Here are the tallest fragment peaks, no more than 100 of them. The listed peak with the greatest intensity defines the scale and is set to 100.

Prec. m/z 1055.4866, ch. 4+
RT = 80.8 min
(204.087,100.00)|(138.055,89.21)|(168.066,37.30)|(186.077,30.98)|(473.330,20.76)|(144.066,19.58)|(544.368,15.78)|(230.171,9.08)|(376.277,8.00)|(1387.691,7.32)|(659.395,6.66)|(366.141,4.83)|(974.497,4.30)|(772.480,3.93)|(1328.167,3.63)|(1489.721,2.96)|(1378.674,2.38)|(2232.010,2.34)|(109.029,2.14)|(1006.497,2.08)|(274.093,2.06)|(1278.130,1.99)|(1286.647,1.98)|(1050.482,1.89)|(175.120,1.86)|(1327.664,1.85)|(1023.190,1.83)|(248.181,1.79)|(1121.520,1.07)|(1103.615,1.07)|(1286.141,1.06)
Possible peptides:
  (+229.16)-GTNESEASSTQFTTEIDAPK(+229.16) with an N-glycan of about 1648 Da, composition not settled, 90%
Explained peaks: ox HexNAc fragment at 138.055 | ox HexNAc fragment at 144.066 | ox HexNAc-2H2O at 168.066 | ox HexNAc-H2O at 186.077 | ox HexNAc at 204.087 | cleaved tag at 230.171 | ox HexHexNAc at 366.141 | y1 at 376.277 | y2 at 473.330 | y3 at 544.368 | y4 at 659.395 | y5 at 772.480 | y8 at 1103.615 | Y0^2 at 1286.141 | Y0^2 M+1 at 1286.647 | Y1^2 at 1387.691

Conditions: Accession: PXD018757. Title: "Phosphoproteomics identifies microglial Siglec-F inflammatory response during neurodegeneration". The biological material was derived from Mus musculus. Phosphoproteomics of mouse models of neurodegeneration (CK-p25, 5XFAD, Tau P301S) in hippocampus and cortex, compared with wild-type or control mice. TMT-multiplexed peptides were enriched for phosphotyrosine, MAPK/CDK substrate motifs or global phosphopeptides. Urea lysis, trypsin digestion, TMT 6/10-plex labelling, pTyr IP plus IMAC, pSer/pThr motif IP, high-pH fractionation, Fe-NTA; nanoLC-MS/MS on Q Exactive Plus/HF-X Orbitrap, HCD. Conditions of this sample: method: TMT labelled, phosphopeptide enrichment, LC-MS/MS. Proteins were proteolysed with trypsin. Precursors were fragmented using HCD.